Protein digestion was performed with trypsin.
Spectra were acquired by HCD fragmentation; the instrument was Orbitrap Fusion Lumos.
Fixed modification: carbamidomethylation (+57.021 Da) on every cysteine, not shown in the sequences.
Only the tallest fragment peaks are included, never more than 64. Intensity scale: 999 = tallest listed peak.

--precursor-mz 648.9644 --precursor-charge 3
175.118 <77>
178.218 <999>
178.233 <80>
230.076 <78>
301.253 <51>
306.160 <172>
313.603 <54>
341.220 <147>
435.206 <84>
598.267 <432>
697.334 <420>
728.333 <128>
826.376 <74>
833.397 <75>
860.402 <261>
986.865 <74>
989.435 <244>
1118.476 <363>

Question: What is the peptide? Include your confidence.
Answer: NDAK[GG]NAVEEYVYEMR
Confidence: near certain, 99%

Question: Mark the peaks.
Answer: y1 175.118, y2 306.160, y3 435.206, y4 598.267, y5 697.334, y6 860.402, y7 989.435, y8 1118.476, b2 230.076, b6 728.333

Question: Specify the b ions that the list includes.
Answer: b2 and b6.